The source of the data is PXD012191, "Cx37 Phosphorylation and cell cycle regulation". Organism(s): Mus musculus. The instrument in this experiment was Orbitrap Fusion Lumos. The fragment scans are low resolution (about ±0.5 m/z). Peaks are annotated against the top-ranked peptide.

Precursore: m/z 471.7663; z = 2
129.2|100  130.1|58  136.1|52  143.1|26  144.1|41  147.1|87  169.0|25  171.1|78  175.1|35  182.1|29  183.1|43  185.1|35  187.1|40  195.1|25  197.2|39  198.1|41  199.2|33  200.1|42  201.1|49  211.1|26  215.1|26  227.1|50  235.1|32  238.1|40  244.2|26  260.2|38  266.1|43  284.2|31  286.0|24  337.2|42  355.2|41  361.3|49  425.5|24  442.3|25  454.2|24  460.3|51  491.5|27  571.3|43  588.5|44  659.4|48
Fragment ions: y1+ +K 147.1, y2+ +L 260.2, y3+ +T 361.3, y4+ +V 460.3, y5+ +Q 588.5, y6+ +A 659.4, b3+ +[Ammonia-loss]-QTA 284.2, b4+ +A 355.2, y1-H2O+ 129.2, y4-H2O+ 442.3, b2-H2O+ 195.1, b3-H2O+ 266.1, b4-H2O+ 337.2, a2+ 185.1
Matches:
- [Ammonia-loss]-QTAAQVTLK [near certain]
Mods: ammonia loss on the N-terminus
Error: -0.2 ppm
Explained intensity: 40%
Protein: Core histone macro-H2A.2 (Macroh2a2, Q8CCK0)
Position in protein: 324-332
Stretches of unproven order: Q1-A3